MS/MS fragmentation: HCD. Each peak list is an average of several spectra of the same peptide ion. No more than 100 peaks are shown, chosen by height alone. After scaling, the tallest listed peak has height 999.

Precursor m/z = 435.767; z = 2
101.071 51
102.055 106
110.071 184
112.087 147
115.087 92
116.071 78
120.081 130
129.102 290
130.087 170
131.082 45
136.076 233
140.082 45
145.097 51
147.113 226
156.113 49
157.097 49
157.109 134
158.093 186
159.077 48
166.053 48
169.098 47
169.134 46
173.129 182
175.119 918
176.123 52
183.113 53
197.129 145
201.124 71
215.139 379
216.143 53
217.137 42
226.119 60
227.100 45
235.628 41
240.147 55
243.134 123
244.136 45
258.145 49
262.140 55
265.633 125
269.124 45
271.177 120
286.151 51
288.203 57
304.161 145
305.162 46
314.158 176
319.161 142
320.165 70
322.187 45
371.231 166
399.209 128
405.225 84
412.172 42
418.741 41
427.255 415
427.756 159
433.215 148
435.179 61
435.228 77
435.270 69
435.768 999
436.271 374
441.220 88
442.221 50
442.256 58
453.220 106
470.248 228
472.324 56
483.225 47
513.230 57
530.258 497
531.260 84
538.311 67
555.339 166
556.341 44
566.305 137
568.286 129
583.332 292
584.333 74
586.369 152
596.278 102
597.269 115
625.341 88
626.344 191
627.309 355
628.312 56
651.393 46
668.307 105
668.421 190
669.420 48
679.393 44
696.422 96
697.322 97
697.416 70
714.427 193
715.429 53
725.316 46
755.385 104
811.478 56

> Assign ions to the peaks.
101.07,imm. Q
112.09,imm. R-NH3
157.11,y1-H2O
158.09,y1-NH3
175.12,y1
176.12,y1+i
235.63,b4^2
271.18,y2-NH3
288.20,y2
399.21,b3
427.26,p-NH3^2
427.76,p-NH3^2+i
435.77,p^2
436.27,p^2+i
442.26,a4
453.22,b4-NH3
470.25,b4
472.32,y4
555.34,a5
556.34,a5+i
566.31,b5-NH3
583.33,b5
584.33,b5+i
586.37,y5
668.42,a6
669.42,a6+i
679.39,b6-NH3
696.42,b6
697.42,b6+i
714.43,y6
715.43,y6+i

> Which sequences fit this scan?
RQNALLR (0.99)

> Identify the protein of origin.
Uncharacterized protein YebO (yebO, P64499), residues 55 to 61.

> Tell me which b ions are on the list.
b3, b4, b5 and b6.